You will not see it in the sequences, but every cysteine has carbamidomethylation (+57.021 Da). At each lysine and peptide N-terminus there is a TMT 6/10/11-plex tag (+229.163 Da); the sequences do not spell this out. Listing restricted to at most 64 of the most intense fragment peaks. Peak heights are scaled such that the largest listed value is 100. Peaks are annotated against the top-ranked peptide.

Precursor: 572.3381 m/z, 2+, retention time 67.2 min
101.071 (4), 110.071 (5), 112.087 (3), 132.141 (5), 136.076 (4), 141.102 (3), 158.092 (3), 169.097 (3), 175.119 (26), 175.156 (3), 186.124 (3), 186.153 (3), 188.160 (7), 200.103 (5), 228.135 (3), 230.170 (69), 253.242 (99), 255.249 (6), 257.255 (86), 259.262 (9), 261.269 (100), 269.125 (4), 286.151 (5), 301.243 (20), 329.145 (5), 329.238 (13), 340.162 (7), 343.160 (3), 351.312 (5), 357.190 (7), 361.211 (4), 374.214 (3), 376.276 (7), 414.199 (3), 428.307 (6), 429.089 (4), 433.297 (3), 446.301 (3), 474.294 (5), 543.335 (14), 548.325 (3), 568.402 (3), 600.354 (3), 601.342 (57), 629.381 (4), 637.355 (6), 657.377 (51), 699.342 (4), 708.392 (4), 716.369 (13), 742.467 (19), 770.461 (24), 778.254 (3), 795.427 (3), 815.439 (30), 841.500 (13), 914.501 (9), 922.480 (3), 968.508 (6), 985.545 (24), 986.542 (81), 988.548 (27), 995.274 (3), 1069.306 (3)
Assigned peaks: 230.170 is whole tag, 601.342 is y6+, 657.377 is b5+, 815.439 is y8+, 175.119 is y1+, 770.461 is b6+, 301.243 is a1+, 742.467 is a6+, 543.335 is b3+, 716.369 is y7+, 329.238 is b1+, 841.500 is b7+, 357.190 is y3-NH3+, 428.307 is b2+, 286.151 is y2-NH3+, 329.145 is int(VDGG), 101.071 is imm(Q), 629.381 is a5+, 699.342 is y7-NH3+, 600.354 is b4+, 112.087 is imm(R-NH3), 374.214 is y3+, 158.092 is y1-NH3+, 343.160 is int(DGGI), 228.135 is int(GGI)
Top hit: VVDGGIAQR
Certainty: confident
Formula: C46[13C]4H87N14[15N]O15
Calculated monoisotopic mass: 1142.6611 Da
Error: +0.5 ppm
Share of listed intensity explained: 42%
From protein: Protein scribble (MGAL_10B085492, A0A8B6F0T3)
Location: 671-679
Observed mass: 1142.662 Da
Order taken from the database: none

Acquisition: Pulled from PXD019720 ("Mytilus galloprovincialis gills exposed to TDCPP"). Sampled organism(s): Mytilus galloprovincialis. Recorded for this sample: run type: fraction series; material: gills; mixed conditions: control, solvent control (acetone) and TDCPP 10 µg/L at 7 and 28 days; extract: high pH reversed-phase peptide fraction; fraction: fraction 4. The digestion used trypsin. Spectra were acquired on LTQ Orbitrap Elite.